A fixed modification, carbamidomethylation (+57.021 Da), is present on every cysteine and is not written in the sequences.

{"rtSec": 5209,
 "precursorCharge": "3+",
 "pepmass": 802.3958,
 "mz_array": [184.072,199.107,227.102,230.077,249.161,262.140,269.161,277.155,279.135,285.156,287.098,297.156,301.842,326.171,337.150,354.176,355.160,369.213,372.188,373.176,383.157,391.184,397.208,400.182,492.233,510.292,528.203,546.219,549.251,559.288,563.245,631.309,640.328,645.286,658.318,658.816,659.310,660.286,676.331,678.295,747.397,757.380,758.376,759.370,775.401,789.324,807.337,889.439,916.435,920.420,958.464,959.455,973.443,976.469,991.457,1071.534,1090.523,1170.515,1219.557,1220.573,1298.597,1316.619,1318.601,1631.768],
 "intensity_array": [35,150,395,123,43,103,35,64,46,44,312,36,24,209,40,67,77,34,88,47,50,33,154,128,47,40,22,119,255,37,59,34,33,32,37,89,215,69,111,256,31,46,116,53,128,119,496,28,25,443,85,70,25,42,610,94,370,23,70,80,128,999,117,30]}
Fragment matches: 199.107 is internal PE-CO; 227.102 is internal PE; 230.077 is b2+; 249.161 is internal IY-CO; 262.140 is y2+; 277.155 is internal IY; 285.156 is internal NGI; 287.098 is b3+; 326.171 is internal PEV; 372.188 is a4+; 373.176 is y3-H2O+; 383.157 is b4-NH3+; 391.184 is y3+; 397.208 is internal PEVA; 400.182 is b4+; 492.233 is y4+; 510.292 is internal PEVAI; 546.219 is b5-NH3+; 549.251 is y5+; 563.245 is b5+; 658.318 is b6-H2O+; 658.816 is y12++; 659.310 is b6-NH3+; 660.286 is y6-H2O+; 676.331 is b6+; 678.295 is y6+; 757.380 is b7-H2O+; 758.376 is b7-NH3+; 775.401 is b7+; 789.324 is y7-H2O+; 807.337 is y7+; 889.439 is b9+; 920.420 is y8+; 958.464 is b10-H2O+; 959.455 is b10-NH3+; 973.443 is y9-H2O+; 976.469 is b10+; 991.457 is y9+; 1071.534 is b11-H2O+; 1090.523 is y10+; 1219.557 is y11+; 1298.597 is y12-H2O+; 1316.619 is y12+
Putative peptide: DNGIYLVGGSIPEVAIEEGTEDK
ID confidence: 99%
PTMs: none | Elemental formula: C104H165N25O40 | Theoretical neutral mass: 2404.1646 Da | Error: +0.4 ppm | Explained intensity: 89% | Backbone bonds with an ion: 19 of 22 | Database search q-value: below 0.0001 | Organism: Sordaria macrospora | Precursor neutral mass: 2404.166 Da | Order taken from the database: D1-N2, D22-K23

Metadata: The origin of the sample is Sordaria macrospora. The sample: strain: R19027 (wild type); genotype: wild type; genome: PRJNA391581; material: mycelium; time: 7 days; medium: BMM liquid medium; method: trypsin digestion, pH 8. Proteins were subjected to digestion with trypsin.